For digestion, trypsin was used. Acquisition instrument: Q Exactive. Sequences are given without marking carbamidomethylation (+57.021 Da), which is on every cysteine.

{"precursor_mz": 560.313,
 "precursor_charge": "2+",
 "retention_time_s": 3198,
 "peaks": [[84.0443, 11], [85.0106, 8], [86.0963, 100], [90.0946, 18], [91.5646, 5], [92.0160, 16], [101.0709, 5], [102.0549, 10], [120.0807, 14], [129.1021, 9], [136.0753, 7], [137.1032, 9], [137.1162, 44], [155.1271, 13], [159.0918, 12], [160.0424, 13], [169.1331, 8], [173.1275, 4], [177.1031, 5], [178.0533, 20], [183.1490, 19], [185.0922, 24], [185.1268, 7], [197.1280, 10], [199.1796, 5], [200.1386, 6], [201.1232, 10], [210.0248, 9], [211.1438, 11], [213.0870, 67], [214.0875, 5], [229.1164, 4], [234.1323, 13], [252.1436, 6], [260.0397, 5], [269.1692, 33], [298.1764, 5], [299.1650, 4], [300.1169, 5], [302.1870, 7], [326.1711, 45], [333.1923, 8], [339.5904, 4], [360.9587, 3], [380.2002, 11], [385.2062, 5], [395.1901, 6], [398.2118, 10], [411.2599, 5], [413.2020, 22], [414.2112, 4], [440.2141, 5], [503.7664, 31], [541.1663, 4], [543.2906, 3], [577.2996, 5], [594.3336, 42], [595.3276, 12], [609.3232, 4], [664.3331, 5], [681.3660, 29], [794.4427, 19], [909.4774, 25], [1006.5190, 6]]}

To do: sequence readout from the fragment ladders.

The precursor at m/z 560.313, charge 2+, has a neutral mass of 1118.611 Da.

Beginning at water plus a proton (19.018), read the y ions from the C-terminus:
y1 155.1271: +136.1093 = K(+8.01)
y2 269.1692: +114.0421 = N
y3 398.2118: +129.0426 = E
y5 594.3336: +196.1218 = a mass that would fit P + V
y6 681.3660: +87.0324 = S
y7 794.4427: +113.0767 = L/I
y8 909.4774: +115.0347 = D
y9 1006.5190: +97.0416 = P
Between the last y ion and the whole peptide (MH+): 113.10 = L/I

b ions: N-terminus first, starting mass one proton (1.007):
b2 211.1438: +210.1365 = a mass that would fit L/I + P
b3 326.1711: +115.0273 = D

What the steps support is LPDLS<gap 196.1218>ENK[+8.0142]; they leave the rest open. L = Leu or Ile.

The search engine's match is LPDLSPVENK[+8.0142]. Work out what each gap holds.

196.1218: PV, 196.121 by calculation
Calculated mass 1118.606 Da; observed 1118.611 Da.

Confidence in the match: 0.99
Matched peaks: 84.0443 (immonium E-H2O) | 86.0963 (immonium L/I) | 102.0549 (immonium E) | 137.1162 (y1-H2O) | 155.1271 (y1) | 169.1331 (internal PV-CO) | 173.1275 (internal LS-CO) | 183.1490 (a2) | 185.0922 (internal SP) | 197.1280 (internal PV) | 201.1232 (internal LS) | 211.1438 (b2) | 213.0870 (internal PD) | 229.1164 (internal DL) | 252.1436 (y2-NH3) | 269.1692 (y2) | 298.1764 (a3) | 326.1711 (b3) | 380.2002 (y3-H2O) | 398.2118 (y3) | 413.2020 (internal PDLS) | 440.2141 (internal PVEN) | 503.7664 (y9++) | 577.2996 (y5-NH3) | 594.3336 (y5) | 609.3232 (internal PDLSPV) | 664.3331 (y6-NH3) | 681.3660 (y6) | 794.4427 (y7) | 909.4774 (y8) | 1006.5190 (y9)